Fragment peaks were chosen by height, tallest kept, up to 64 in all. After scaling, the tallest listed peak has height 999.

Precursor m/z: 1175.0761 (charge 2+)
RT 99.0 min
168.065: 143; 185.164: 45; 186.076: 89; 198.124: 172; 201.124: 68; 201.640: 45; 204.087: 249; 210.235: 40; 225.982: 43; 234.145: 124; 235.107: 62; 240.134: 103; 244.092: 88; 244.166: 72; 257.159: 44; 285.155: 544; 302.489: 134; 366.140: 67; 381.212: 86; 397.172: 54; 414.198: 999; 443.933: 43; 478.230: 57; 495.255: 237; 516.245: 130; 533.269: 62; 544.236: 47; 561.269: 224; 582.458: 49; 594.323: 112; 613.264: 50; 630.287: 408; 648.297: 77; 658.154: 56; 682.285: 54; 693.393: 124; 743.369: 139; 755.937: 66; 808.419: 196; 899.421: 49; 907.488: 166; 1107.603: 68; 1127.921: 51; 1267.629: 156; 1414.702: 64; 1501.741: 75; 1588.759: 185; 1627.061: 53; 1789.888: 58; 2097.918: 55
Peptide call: (cam)-INEFSISSFC(cam)TVVDVVNFSK, probability 70%; or something unlisted, probability 30%
Observed mass: 2348.138 Da
Annotation: internal SI 201.124 | y2 234.145 | internal FS 235.107 | internal NE 244.092 | a2 257.159 | b2 285.155 | y3 381.212 | b3-NH3 397.172 | b3 414.198 | y4-NH3 478.230 | y4 495.255 | a4 533.269 | b4-NH3 544.236 | b4 561.269 | y5 594.323 | b5-H2O 630.287 | b5 648.297 | y6 693.393 | b6-H2O 743.369 | y7 808.419 | y8 907.488 | y10 1107.603 | y11 1267.629 | y12 1414.702 | y13 1501.741 | y14 1588.759

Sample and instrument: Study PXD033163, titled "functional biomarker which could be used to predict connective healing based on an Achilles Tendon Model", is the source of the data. Taxon: Homo sapiens. Tendon biopsies from patients with acute Achilles tendon rupture taken during surgical repair were profiled by label-free proteomics to find proteins prognostic of good versus poor 1-year patient-reported and functional outcome. The candidate eEF2 was then studied by gene silencing in fibroblasts. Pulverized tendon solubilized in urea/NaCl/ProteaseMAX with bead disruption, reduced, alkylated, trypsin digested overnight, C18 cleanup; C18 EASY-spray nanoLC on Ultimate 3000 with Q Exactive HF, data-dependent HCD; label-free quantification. Sample details: material: Achilles tendon biopsy; clinical group: acute Achilles tendon rupture; method: C18 nanoLC, Q Exactive HF, data-dependent HCD. Protease: trypsin. Spectra were acquired by HCD fragmentation.